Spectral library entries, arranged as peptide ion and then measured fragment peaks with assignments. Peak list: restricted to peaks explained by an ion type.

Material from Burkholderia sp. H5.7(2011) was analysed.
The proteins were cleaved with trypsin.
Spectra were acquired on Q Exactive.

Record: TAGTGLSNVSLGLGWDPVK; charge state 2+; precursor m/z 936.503
129.102	11	y1-H2O
143.118	5	int(GL-CO)
145.097	13	a2
147.113	13	y1
159.077	5	int(GT)
169.134	4	int(PV-CO)
171.113	3	int(GL)
173.092	15	b2
197.128	5	int(PV)
198.088	4	int(GTG-H2O)
212.103	4	b3-H2O
216.098	4	int(GTG)
230.113	6	b3
240.135	5	int(GLS-H2O)
258.145	4	int(GLS)
272.160	4	int(TGL)
313.151	5	b4-H2O
343.235	54	y3
370.171	22	b5-H2O
458.261	23	y4
473.272	6	a6
483.257	24	b6-H2O
501.265	14	b6
570.290	4	b7-H2O
644.337	6	y5
701.365	41	y6
783.391	12	b9-H2O
801.413	6	b9
814.453	11	y7
871.468	66	y8
877.460	11	y18-NH3++
984.556	28	y9
1071.586	100	y10
1170.641	22	y11
1284.694	34	y12
1371.726	66	y13
1484.788	5	y14
1541.828	16	y15
1699.876	4	y17
Match confidence: 0.99